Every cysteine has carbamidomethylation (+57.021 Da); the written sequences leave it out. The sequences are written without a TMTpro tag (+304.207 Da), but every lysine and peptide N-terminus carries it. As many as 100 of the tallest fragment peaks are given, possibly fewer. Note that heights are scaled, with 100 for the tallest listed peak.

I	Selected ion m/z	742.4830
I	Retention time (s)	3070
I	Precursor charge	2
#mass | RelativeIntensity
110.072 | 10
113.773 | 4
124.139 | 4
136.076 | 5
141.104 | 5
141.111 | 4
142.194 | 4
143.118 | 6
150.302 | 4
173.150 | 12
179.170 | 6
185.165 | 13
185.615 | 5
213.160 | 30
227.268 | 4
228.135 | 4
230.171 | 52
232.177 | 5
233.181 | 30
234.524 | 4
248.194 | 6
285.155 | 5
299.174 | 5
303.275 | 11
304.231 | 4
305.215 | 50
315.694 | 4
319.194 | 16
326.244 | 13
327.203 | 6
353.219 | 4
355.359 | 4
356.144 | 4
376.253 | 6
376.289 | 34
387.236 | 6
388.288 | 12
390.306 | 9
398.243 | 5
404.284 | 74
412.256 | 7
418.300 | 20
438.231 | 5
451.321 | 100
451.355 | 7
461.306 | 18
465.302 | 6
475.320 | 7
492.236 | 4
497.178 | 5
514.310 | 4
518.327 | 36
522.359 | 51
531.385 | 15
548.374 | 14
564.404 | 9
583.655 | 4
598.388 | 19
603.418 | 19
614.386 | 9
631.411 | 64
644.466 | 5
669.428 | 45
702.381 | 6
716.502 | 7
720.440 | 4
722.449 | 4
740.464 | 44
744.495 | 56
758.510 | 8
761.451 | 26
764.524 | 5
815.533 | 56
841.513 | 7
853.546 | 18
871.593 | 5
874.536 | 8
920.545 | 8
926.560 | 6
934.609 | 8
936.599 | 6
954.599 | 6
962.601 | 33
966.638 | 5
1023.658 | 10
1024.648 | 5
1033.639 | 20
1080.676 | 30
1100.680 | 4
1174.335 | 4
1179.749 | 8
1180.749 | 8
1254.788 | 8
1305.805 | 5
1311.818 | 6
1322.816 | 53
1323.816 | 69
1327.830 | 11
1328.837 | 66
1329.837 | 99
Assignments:
ion	m/z
y1	451.321
y2	522.359
y3	669.428
y4	740.464
y5	853.546
y6	966.638
y7	1023.658
y8	1080.676
b1	404.284
b2	461.306
b3	518.327
b4	631.411
b5	744.495
b6	815.533
b7	962.601
b8	1033.639
y4-H2O	722.449
a1	376.289
a4	603.418
a5	716.502
a7	934.609
int. GGL	228.135
intact tag	305.215
Sequence: VGGLLAFAK
Confidence: high
Modified residues: only the fixed ones
Elemental formula: C58[13C]14H120N12[15N]4O16
Bond coverage: 8 of 8
From protein: DNA polymerase delta catalytic subunit (POLD1, P28340)
Precursor neutral mass: 1482.951 Da

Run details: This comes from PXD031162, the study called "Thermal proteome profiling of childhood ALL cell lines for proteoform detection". The analysed material came from Homo sapiens. Sample details: material: cells; health: childhood B cell precursor acute lymphoblastic leukemia; extract: soluble protein after heat treatment; fraction: 57. The peptides come from proteins digested with trypsin. How were the spectra acquired? On Q Exactive HF, using HCD.